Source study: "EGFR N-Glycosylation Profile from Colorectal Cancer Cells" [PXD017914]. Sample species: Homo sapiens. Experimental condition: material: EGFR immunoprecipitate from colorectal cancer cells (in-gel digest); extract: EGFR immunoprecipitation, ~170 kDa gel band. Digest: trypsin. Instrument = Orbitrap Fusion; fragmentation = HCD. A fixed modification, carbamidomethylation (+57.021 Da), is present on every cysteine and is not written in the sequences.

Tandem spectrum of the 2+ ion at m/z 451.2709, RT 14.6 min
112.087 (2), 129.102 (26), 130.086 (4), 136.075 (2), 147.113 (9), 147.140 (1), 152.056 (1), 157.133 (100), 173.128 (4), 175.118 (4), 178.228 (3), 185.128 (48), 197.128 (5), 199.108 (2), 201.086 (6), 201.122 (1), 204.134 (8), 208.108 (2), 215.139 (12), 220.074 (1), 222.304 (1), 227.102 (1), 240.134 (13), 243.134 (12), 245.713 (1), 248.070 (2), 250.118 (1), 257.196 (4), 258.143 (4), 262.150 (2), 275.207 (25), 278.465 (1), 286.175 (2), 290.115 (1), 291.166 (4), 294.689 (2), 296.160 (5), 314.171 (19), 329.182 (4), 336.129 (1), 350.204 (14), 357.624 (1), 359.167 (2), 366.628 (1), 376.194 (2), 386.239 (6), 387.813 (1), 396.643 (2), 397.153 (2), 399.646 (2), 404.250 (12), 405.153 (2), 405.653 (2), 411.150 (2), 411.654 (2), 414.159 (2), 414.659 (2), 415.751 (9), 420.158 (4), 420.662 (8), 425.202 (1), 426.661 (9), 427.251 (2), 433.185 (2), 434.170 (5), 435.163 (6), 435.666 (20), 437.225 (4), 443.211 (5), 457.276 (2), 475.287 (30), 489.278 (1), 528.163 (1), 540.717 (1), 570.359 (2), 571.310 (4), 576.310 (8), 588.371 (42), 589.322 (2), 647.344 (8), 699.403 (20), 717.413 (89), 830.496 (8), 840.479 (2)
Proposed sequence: ALEIAEKK, 0.99
PTMs: none
Monoisotopic mass: 900.5280 Da
Share of listed intensity explained: 77%
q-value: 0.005
From protein: Glycogen debranching enzyme (AGL, P35573)
Location: 1400-1407
Species: Homo sapiens
Neutral mass: 900.527 Da
Assignments:
147.113: y1+
275.207: y2+
404.250: y3+
475.287: y4+
588.371: y5+
294.689: y5++
717.413: y6+
830.496: y7+
415.751: y7++
185.128: b2+
314.171: b3+
427.251: b4+
129.102: y1-H2O+
130.086: y1-NH3+
257.196: y2-H2O+
386.239: y3-H2O+
457.276: y4-H2O+
570.359: y5-H2O+
699.403: y6-H2O+
350.204: y6-H2O++
296.160: b3-H2O+
157.133: a2+
286.175: a3+
201.086: int(AE)
215.139: int(LE-CO)
240.134: int(EK-H2O)
243.134: int(LE)
258.143: int(EK)
329.182: int(AEK)
443.211: int(EIAE)